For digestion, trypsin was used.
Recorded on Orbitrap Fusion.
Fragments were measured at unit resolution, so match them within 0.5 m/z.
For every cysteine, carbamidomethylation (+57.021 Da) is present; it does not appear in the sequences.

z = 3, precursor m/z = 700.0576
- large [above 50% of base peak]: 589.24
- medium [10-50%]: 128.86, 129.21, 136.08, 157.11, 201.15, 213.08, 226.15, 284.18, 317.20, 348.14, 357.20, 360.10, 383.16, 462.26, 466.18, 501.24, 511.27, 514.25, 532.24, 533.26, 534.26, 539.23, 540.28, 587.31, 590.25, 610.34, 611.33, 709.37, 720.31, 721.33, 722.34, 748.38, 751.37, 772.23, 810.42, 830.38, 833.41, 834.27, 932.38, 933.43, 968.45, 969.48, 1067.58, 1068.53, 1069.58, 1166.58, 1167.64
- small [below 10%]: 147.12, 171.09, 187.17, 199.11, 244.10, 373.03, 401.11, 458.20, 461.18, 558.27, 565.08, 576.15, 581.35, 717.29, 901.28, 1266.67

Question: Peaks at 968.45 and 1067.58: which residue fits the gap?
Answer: A residue mass of 99.07, that of valine (V), matches the observed gap of 99.13.

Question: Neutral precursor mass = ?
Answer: First m/z − 1.00728, then × 3: 2097.151 Da.

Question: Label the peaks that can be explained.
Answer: 147.12 [y1 +K], 348.14 [y4 +GSG], 532.24 [y6 +PS], 589.24 [y7 +G], 720.31 [y8 +M], 833.41 [y9 +I], 932.38 [y10 +V], 157.11 [b2 +GV], 244.10 [b3 +S], 357.20 [b4 +L], 458.20 [b5 +T], 968.45 [b10], 1067.58 [b11 +V], 1166.58 [b12 +V], 514.25 [y6-18], 226.15 [b3-18], 539.23 [b6-18], 533.26 [y6 isotope], 590.25 [y7 isotope], 834.27 [y9 isotope]

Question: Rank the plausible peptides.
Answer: GVSLTVKPGEVVVIMGPSGSGK
Confidence: 99%

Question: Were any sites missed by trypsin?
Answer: Count: 0.

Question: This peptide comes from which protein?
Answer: ABC transporter related (Tery_2001, Q113S4), residues 37 to 58.

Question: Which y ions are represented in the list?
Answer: y1, y4, y6, y7, y8, y9 and y10.